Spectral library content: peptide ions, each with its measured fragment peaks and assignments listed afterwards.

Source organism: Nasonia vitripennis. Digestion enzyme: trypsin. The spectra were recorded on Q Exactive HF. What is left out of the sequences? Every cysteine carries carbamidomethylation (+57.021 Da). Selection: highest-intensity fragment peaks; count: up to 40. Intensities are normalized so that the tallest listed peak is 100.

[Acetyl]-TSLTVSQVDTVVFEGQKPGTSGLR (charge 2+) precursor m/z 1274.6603
1. 175.118 (15) <y1>
2. 204.086 (10)
3. 326.170 (8) <b3-H2O>
4. 344.180 (20) <b3>
5. 427.217 (66) <b4-H2O>
6. 445.228 (36) <b4>
7. 526.286 (86) <b5-H2O>
8. 544.297 (25) <b5>
9. 613.317 (13) <b6-H2O>
10. 631.327 (18) <b6>
11. 687.377 (100) <y7>
12. 759.390 (7) <b7>
13. 788.427 (11) <y15²⁺>
14. 815.474 (19) <y8>
15. 858.455 (35) <b8>
16. 878.406 (11)
17. 1000.551 (39) <y10>
18. 1003.021 (13) <y19²⁺>
19. 1052.550 (9) <y20²⁺>
20. 1079.567 (8)
21. 1103.575 (9)
22. 1129.591 (21) <y11>
23. 1155.588 (18) <b11-H2O>
24. 1162.591 (16)
25. 1199.657 (16)
26. 1265.657 (14) <prec-H2O²⁺>
27. 1375.730 (49) <y13>
28. 1474.799 (15) <y14>
29. 1552.771 (12)
30. 1557.786 (73)
31. 1575.845 (25) <y15>
32. 1670.868 (10)
33. 1690.870 (46) <y16>
34. 1789.946 (24) <y17>
35. 1791.908 (9)
36. 1822.856 (10)
37. 1918.012 (11) <y18>
38. 1918.991 (10)
39. 2005.039 (33) <y19>
40. 2104.106 (8) <y20>
Posterior probability: 90%

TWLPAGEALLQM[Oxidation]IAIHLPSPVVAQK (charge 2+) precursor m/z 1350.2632
1. 260.139 (18) <a2>
2. 288.134 (63) <b2>
3. 346.208 (25) <y3>
4. 355.161 (20) <int. PAGE>
5. 401.219 (12) <b3>
6. 426.198 (16) <int. PAGEA>
7. 445.276 (19) <y4>
8. 539.282 (25) <int. PAGEAL>
9. 641.401 (26) <y6>
10. 652.369 (17)
11. 780.430 (10)
12. 825.483 (100) <y8>
13. 938.567 (32) <y9>
14. 939.541 (18)
15. 1034.593 (11)
16. 1075.627 (49) <y10>
17. 1118.151 (27) <y22-CH4SO²⁺>
18. 1118.649 (49) <y22-CH4SO²⁺ M+1>
19. 1150.154 (54) <y22²⁺>
20. 1188.710 (19) <y11>
21. 1206.685 (13) <y23²⁺>
22. 1259.750 (29) <y12>
23. 1318.252 (22) <prec-CH4SO²⁺>
24. 1318.744 (45) <prec-CH4SO²⁺ M+1>
25. 1372.838 (12) <y13>
26. 1455.877 (11) <y14-CH4SO>
27. 1474.807 (14)
28. 1519.873 (14) <y14>
29. 1566.827 (17)
30. 1584.941 (11)
31. 1647.918 (13) <y15>
32. 1697.999 (14)
33. 1761.027 (17) <y16>
34. 1761.990 (27)
35. 1762.951 (18)
36. 1811.071 (14)
37. 1875.055 (22)
38. 1876.034 (21)
39. 2299.273 (10) <y22>
40. 2300.268 (18) <y22 M+1>
Posterior probability: 90%

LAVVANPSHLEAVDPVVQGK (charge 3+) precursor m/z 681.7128
1. 147.112 (17) <y1>
2. 157.133 (54) <a2>
3. 171.149 (31) <int. VV-CO>
4. 185.128 (100) <b2>
5. 199.144 (15) <int. VV>
6. 204.134 (20) <y2>
7. 239.174 (20)
8. 270.144 (19)
9. 284.196 (52) <b3>
10. 285.154 (15) <int. VAN>
11. 314.182 (13) <y3-H2O>
12. 315.164 (13) <y3-NH3>
13. 332.193 (32) <y3>
14. 431.260 (27) <y4>
15. 470.763 (23)
16. 479.775 (13)
17. 627.381 (96) <y6>
18. 646.359 (14) <y12²⁺>
19. 738.394 (44) <y14²⁺>
20. 742.409 (22) <y7>
21. 746.367 (15)
22. 762.424 (20)
23. 795.416 (17) <y15²⁺>
24. 817.403 (17)
25. 830.933 (43) <y16²⁺>
26. 849.416 (16)
27. 855.403 (16)
28. 880.467 (36) <y17²⁺>
29. 912.519 (15) <y9>
30. 929.999 (17) <y18²⁺>
31. 940.523 (31)
32. 958.545 (48)
33. 964.465 (30)
34. 1018.521 (13)
35. 1034.485 (19)
36. 1041.550 (22) <y10>
37. 1042.566 (12)
38. 1077.552 (13)
39. 1133.556 (19)
40. 1154.647 (19) <y11>
Posterior probability: 99%